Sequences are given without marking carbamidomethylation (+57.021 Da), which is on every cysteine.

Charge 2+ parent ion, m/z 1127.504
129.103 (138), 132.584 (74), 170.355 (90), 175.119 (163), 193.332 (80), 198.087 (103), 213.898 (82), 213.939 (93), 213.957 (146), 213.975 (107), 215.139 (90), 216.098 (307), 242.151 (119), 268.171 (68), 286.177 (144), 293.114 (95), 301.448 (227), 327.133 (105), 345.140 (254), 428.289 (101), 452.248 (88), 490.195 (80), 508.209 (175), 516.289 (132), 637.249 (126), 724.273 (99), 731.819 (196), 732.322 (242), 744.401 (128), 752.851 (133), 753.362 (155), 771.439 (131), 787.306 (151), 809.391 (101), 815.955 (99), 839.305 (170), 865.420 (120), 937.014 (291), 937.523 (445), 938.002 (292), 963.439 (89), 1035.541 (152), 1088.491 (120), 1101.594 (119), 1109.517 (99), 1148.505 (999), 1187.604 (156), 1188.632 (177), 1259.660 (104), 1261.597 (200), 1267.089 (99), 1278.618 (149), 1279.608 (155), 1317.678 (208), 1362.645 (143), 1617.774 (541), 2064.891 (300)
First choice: NTEYEPGTTIPVIDCQECK
ID confidence: 0.99
Share of listed intensity explained: 38%
Cleavages seen: 9 of 18
From protein: Mucin-5B (muc2.1, A0AC58IXE6)
Protein positions: 3062-3080
Observed mass: 2252.993 Da
Stretches of unproven order: N1-T2, P6-T8, P11-I13, C15-K19
Fragment matches: y9 (1148.505) | y14 (1617.774) | b2 (216.098) | b3 (345.140) | y10 (1261.597) | b4 (508.209) | y6 (839.305) | y11 (1362.645) | y1-H2O (129.103) | b5 (637.249) | b10-H2O (1088.491) | b3-H2O (327.133) | b2-H2O (198.087) | y14^2+ (809.391) | y5 (724.273) | b4-H2O (490.195)

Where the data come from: This sample is of Danio rerio origin. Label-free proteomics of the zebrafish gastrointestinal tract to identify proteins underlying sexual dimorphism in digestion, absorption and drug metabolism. Recorded for this sample: material: gastrointestinal tract. Proteolysis was carried out with trypsin. Run on Q Exactive HF, fragmented with HCD.